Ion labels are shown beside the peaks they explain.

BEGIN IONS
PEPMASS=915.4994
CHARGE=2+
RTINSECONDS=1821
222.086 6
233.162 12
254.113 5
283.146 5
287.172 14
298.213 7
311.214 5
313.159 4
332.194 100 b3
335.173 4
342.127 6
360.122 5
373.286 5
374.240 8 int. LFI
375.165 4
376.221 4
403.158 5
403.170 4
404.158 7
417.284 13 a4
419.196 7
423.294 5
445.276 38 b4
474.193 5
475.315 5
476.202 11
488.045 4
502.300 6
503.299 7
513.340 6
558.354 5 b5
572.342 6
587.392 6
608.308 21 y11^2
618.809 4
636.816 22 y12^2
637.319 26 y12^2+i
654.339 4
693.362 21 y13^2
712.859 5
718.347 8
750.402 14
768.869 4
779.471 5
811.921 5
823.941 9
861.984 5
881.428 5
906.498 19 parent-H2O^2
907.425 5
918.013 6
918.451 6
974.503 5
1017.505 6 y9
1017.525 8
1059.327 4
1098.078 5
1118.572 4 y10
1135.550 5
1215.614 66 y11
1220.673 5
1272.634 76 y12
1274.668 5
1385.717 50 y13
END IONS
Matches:
#1 ALFIIGPTTPTHTGTFR (probable, 90%)
PTMs: none
Theoretical neutral mass: 1828.9836 Da
Error: +0.4 ppm
Cleavages seen: 6 of 16

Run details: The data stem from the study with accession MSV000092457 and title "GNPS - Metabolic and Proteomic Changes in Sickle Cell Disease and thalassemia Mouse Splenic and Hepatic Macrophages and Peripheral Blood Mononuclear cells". The sample material stems from Mus musculus. Sample details: material: spleen macrophages; health: beta-thalassemia; genotype: Hbbth3/+ (heterozygous beta1/beta2 globin deletion). Proteins were subjected to digestion with trypsin. Mass spectrometer used: timsTOF Pro 2.